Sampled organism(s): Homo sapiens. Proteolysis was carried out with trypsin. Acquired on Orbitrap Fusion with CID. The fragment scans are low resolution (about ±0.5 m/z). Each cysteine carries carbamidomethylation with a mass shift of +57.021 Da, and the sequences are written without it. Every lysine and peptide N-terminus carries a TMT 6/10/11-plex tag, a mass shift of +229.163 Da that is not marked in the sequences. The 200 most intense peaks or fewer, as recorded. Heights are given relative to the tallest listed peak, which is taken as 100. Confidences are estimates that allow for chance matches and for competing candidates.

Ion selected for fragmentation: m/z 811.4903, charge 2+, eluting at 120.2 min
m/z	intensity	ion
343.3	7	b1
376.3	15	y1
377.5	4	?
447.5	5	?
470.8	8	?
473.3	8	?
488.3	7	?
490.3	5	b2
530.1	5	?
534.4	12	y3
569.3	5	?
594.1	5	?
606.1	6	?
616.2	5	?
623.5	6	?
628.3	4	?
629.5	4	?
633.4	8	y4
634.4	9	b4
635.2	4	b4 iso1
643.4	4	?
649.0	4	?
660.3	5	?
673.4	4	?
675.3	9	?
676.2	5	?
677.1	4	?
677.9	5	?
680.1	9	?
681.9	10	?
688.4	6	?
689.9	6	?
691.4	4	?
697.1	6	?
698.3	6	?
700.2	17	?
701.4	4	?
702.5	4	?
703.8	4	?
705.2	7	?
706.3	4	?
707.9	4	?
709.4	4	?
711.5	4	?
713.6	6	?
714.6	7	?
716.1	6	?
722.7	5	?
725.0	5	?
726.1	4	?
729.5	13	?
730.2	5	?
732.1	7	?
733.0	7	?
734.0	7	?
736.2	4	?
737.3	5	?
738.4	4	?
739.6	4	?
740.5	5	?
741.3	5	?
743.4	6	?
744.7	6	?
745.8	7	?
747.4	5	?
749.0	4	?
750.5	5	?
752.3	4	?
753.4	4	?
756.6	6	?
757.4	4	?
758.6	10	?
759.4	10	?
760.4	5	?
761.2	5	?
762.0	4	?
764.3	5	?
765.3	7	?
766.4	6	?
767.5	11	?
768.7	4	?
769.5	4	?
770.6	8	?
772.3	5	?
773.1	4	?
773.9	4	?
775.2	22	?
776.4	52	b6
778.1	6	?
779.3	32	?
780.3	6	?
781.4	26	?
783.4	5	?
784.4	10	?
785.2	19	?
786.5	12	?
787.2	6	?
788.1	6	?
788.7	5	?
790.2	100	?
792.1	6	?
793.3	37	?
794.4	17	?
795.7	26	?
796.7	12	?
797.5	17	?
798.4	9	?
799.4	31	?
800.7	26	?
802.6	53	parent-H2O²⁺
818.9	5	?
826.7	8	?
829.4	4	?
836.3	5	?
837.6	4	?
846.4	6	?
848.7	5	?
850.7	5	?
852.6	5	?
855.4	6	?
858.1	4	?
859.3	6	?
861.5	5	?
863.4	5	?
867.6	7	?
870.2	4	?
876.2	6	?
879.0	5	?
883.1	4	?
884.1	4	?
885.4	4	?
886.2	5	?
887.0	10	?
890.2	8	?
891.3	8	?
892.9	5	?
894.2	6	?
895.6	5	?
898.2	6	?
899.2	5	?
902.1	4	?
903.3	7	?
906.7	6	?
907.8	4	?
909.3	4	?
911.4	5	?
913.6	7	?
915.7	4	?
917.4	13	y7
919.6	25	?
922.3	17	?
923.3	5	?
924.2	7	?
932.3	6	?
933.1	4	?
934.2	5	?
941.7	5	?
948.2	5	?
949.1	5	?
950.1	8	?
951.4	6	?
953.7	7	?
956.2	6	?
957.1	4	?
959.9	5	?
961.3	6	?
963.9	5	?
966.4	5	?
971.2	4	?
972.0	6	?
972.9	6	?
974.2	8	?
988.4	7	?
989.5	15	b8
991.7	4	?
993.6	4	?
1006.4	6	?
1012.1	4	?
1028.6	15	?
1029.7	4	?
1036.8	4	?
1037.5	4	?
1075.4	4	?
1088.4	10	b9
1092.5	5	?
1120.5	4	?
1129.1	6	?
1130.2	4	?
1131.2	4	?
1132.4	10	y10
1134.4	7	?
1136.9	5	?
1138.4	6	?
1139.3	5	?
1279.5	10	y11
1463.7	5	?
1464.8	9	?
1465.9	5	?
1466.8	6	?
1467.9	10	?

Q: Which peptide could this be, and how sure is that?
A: LFGSAANVVSAK
Conf.: firm, 99%
Lower-ranked matches: none

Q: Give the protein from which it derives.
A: E3 SUMO-protein ligase ZBED1 (ZBED1, O96006), residues 621 to 632.

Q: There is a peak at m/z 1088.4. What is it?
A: m/z 1088.4 is labelled b9, which refers to the first 9 residues (LFGSAANVV), charge 1+.

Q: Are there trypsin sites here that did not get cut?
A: No missed cleavages.

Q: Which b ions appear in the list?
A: b1, b2, b4, b6, b8 and b9.